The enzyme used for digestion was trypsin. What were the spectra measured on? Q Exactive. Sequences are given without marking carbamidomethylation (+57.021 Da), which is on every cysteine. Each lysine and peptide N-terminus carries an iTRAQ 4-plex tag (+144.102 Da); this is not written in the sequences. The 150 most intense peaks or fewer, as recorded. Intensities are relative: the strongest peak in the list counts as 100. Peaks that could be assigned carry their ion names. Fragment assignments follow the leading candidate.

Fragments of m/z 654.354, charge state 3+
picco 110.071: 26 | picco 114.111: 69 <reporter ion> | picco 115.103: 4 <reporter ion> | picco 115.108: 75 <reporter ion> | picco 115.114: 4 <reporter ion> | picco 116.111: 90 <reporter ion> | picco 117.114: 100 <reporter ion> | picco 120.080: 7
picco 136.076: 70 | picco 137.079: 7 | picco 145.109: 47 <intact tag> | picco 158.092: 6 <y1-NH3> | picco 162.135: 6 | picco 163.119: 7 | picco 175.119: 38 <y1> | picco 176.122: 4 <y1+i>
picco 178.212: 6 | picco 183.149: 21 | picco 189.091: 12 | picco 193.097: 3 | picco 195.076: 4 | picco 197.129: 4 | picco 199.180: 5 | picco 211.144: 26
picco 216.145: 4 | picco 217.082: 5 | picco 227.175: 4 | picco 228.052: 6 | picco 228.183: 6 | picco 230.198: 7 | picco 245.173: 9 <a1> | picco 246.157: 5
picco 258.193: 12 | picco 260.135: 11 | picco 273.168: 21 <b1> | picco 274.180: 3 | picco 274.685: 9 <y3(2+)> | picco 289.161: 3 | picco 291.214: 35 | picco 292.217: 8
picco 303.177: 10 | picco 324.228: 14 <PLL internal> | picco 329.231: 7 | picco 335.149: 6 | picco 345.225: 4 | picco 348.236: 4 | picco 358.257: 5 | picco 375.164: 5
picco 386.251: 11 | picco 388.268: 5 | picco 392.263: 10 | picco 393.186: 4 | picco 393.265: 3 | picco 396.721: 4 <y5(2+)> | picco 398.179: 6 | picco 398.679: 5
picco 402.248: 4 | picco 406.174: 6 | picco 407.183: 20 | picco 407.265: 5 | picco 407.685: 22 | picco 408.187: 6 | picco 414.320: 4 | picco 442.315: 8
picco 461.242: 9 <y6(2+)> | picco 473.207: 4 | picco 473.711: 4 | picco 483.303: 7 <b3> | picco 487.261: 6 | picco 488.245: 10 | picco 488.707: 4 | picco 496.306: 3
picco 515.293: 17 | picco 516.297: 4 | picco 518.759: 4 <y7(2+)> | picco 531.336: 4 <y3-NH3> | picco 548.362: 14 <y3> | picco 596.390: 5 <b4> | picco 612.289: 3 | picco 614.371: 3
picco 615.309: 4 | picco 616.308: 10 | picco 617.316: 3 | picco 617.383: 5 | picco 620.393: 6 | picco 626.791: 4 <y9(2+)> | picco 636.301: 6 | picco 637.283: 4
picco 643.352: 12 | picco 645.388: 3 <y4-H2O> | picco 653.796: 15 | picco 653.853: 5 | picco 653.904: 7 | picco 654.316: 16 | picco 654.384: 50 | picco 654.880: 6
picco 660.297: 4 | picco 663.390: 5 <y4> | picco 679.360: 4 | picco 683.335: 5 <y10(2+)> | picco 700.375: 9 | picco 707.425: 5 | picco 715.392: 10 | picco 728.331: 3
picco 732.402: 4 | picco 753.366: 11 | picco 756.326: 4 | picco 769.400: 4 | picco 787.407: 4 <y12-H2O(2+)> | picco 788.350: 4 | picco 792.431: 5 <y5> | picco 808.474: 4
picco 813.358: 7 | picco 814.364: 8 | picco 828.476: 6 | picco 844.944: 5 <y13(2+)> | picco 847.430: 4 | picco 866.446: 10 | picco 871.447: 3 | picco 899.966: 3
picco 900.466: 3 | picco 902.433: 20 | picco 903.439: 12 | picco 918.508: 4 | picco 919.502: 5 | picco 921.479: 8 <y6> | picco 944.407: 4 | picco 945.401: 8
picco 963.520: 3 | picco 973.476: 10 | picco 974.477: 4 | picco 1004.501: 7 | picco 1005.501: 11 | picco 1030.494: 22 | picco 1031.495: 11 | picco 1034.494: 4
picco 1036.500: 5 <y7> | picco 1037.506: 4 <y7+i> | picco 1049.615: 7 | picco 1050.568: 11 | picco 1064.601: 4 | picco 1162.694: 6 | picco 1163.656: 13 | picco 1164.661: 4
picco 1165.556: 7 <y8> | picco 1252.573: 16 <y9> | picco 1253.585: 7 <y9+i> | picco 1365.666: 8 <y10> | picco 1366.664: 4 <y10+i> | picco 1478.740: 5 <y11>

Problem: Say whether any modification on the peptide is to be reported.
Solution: No modification to report.

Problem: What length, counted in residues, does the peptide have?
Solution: 14 residues in total.

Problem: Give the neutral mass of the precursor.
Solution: Result 1960.040 Da; calc: (m/z − 1.00728) × 3.

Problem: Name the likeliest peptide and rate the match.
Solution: {"QPLLLSEDEEDTKR": "98%"}

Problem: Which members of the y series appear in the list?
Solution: y1, y3, y4, y5, y6, y7, y8, y9, y10, y11 and y13.

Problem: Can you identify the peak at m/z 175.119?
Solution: The signal at m/z 175.119 is annotated y1: the last residue (R), charge 1+.

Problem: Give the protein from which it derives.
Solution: Eukaryotic translation initiation factor 3 subunit C (Eif3c, Q8R1B4), residues 34 to 47.

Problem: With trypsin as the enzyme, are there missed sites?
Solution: 1 found, after K13.